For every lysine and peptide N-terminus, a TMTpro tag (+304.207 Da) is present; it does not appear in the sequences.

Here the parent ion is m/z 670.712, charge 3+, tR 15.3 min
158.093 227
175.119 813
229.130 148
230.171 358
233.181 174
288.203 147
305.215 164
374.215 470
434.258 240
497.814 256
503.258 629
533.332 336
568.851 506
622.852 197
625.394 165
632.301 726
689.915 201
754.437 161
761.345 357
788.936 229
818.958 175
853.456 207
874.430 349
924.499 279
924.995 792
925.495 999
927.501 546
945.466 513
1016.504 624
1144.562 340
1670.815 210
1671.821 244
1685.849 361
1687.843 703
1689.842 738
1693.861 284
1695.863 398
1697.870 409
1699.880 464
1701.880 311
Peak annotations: y1+ at 175.119 | y3+ at 374.215 | y4+ at 503.258 | y5+ at 632.301 | y6+ at 761.345 | y7+ at 874.430 | y8+ at 945.466 | y9+ at 1016.504 | y10+ at 1144.562 | y11++ at 788.936 | b1+ at 434.258 | b3++ at 497.814 | b4++ at 533.332 | b5++ at 568.851 | b6++ at 625.394 | b7++ at 689.915 | b8++ at 754.437 | b9++ at 818.958 | y1-NH3+ at 158.093 | y2-NH3+ at 229.130 | cleaved tag at 305.215
Leading candidate: EKQAALEEEQAR (confidence 0.99)
Chemical formula: C73[13C]14H146N20[15N]4O29
Theoretical neutral mass: 2009.1039 Da
Matched intensity: 49%
Backbone bonds with an ion: 10 of 11
Source protein: Phosphatidylinositol-binding clathrin assembly protein (Picalm, Q7M6Y3)
Protein positions: 323-334
Order not fixed by the main ion series: Q10-A11

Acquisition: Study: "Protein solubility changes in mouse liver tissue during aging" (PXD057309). The sample derives from Mus musculus. Liver fractions run on short gels, in-gel trypsin digestion, TMT 18-plex labelling, pooled, basic pH reverse-phase offline fractionation, nano C18 acidic LC-MS/MS (90 min) in data-dependent HCD mode. The sample: run type: fraction series; material: liver; fraction: 22. Digestion enzyme: trypsin. MS/MS on Orbitrap Exploris 480, fragmentation by HCD.